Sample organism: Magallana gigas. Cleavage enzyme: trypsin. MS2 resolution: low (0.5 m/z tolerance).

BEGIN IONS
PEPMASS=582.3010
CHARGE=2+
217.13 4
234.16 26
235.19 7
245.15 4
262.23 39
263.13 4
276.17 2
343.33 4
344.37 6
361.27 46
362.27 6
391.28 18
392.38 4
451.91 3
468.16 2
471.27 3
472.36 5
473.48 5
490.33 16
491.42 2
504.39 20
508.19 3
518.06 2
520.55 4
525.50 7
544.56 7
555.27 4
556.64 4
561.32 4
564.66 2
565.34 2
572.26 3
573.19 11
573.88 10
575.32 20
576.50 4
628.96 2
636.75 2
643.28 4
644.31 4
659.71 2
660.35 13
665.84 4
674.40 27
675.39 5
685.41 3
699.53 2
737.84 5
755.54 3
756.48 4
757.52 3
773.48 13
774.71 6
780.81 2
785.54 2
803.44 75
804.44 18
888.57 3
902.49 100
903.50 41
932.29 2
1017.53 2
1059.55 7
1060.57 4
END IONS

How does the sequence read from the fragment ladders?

The uncharged mass of the precursor at m/z 582.3010 (2+) is 1162.587 Da.

The y-ion series, read from the C-terminus, with a start of 19.018 (water plus a proton):
y2 276.17: +257.15 = perhaps A + W, or C(+57.02) + P, or E + K/Q, or R + T (order unknown)
y3 391.28: +115.11 = D
y4 504.39: +113.11 = L/I
y5 575.32: +70.93 = A
y6 674.40: +99.08 = V
y7 803.44: +129.04 = E
y8 902.49: +99.05 = V
Final y -> MH+: 261.10 = perhaps C(+57.02) + T, or F + N, or M(+15.99) + N (order unknown)

Reading the b ions from the N-terminus, with a proton (1.007) as the start:
b2 262.23: +261.22 = perhaps C(+57.02) + T, or F + N, or M(+15.99) + N (order unknown)
b3 361.27: +99.04 = V
b4 490.33: +129.06 = E
b6 660.35: +170.02 = perhaps A + V, or G + L/I (order unknown)
b7 773.48: +113.13 = L/I
b8 888.57: +115.09 = D
b9 1017.53: +128.96 = E
From the final b ion to the whole peptide (MH+ minus water): 128.05 = K/Q

Sequence with mass gaps: [261.22 Da]VEVALDE(K/Q). L is written for L/I.

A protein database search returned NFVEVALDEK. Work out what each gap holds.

- NF: calculated 261.111, observed 261.22
Total: 1162.587 Da calculated, 1162.587 Da from the precursor.

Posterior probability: 0.99
Matched peaks: a2 = 234.16, b2-NH3 = 245.15, b2 = 262.23, y2 = 276.17, b3-H2O = 343.33, b3 = 361.27, b3 isotope = 362.27, y3 = 391.28, y3 isotope = 392.38, y8^2 = 451.91, b4-H2O = 472.36, b4 = 490.33, b4 isotope = 491.42, y4 = 504.39, a5 = 561.32, b5-NH3 = 572.26, p-H2O^2 = 573.19, y5 = 575.32, y5 isotope = 576.50, b6-NH3 = 643.28, b6 = 660.35, y6 = 674.40, y6 isotope = 675.39, b7-H2O = 755.54, b7-NH3 = 756.48, b7 = 773.48, y7-H2O = 785.54, y7 = 803.44, y7 isotope = 804.44, b8 = 888.57, y8 = 902.49, y8 isotope = 903.50, b9 = 1017.53